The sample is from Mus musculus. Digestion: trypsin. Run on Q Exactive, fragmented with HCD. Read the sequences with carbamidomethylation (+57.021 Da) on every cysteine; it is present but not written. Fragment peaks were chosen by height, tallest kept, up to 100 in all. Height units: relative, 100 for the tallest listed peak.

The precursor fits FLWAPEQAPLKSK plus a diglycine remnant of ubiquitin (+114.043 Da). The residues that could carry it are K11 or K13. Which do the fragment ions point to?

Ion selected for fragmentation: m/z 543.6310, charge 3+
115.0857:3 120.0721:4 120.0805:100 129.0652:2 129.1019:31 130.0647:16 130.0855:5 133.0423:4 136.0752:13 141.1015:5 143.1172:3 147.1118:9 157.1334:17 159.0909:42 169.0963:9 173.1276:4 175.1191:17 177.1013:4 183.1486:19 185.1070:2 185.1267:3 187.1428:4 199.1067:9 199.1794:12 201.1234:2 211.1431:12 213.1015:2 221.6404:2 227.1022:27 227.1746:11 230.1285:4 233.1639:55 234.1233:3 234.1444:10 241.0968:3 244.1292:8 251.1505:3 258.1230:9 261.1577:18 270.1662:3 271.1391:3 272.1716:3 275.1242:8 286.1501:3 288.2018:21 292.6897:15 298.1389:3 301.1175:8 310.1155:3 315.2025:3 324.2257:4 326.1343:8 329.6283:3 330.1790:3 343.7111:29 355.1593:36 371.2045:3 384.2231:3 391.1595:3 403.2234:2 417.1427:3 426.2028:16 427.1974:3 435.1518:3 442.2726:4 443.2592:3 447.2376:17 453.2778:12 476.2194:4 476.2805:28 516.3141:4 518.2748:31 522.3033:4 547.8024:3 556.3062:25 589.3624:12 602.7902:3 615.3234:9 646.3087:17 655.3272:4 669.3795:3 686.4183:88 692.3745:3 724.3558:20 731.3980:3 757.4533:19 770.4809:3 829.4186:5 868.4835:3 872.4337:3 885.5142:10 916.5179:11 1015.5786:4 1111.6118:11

The residue carrying it is K11: FLWAPEQAPLK(gg)SK. The modification must be on K11, not on K13, to fit y1 at 147.1118 and y2 at 234.1444.

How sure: near certain, 99%
Identified fragments: 120.0805 (imm. F), 129.1019 (y1-H2O), 130.0855 (y1-NH3), 141.1015 (int(AP-CO)), 147.1118 (y1), 159.0909 (imm. W), 169.0963 (int(AP)), 183.1486 (int(PL-CO)), 199.1067 (int(PE-CO)), 211.1431 (int(PL)), 227.1022 (int(PE)), 230.1285 (y3-NH3^2), 233.1639 (a2), 234.1444 (y2), 258.1230 (int(WA)), 261.1577 (b2), 298.1389 (int(APE)), 343.7111 (y5^2), 355.1593 (int(PEQ)), 371.2045 (int(LWA)), 443.2592 (y7^2), 447.2376 (b3), 453.2778 (int(PLK(gg))), 476.2805 (y3), 518.2748 (b4), 547.8024 (y9-NH3^2), 556.3062 (y9^2), 589.3624 (y4), 615.3234 (b5), 686.4183 (y5), 757.4533 (y6), 868.4835 (y7-NH3), 872.4337 (b7), 885.5142 (y7), 1111.6118 (y9)